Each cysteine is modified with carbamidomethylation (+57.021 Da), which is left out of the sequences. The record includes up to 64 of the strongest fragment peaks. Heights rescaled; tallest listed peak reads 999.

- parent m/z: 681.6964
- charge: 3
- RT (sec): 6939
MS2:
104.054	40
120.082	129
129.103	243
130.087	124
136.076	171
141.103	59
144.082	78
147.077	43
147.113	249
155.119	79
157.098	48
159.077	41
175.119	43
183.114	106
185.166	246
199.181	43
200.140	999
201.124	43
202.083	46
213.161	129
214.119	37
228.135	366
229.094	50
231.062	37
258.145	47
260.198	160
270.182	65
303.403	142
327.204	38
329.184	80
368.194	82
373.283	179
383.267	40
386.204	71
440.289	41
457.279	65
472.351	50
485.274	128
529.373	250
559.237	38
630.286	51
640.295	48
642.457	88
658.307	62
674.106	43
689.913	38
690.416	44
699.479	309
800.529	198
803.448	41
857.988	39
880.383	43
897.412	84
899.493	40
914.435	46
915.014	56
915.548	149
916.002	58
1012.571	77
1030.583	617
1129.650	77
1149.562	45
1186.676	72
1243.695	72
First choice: NITGVSNNGGVDDTGLGVLIK
Confidence: very strong
Mods: none
Precursor mass error: +1.5 ppm
Bond coverage: 17 of 20
Measured neutral mass: 2042.067 Da
Residues the ladder does not order: N1-I2, S6-N8
Ion assignments:
y1-H2O+: 129.103
y1-NH3+: 130.087
y1+: 147.113
int. GV: 157.098
int. TG: 159.077
int. VL-CO: 185.166
a2+: 200.140
int. SN: 202.083
int. VL: 213.161
int. GGV: 214.119
b2+: 228.135
int. NN: 229.094
int. DD: 231.062
int. TGV: 258.145
y2+: 260.198
int. LGV: 270.182
int. GLGV: 327.204
b3+: 329.184
b4-H2O+: 368.194
y3+: 373.283
int. LGVL: 383.267
b4+: 386.204
a5+: 457.279
y4+: 472.351
b5+: 485.274
y5+: 529.373
y6+: 642.457
y7+: 699.479
y8+: 800.529
b10-NH3+: 897.412
b10+: 914.435
y9+: 915.548
y10-H2O+: 1012.571
y10+: 1030.583
y11+: 1129.650
y12+: 1186.676
y13+: 1243.695

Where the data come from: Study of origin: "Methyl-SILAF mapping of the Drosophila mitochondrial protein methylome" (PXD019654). Sample species: Drosophila melanogaster. The peptides result from digestion with trypsin. Peptides were fragmented with HCD.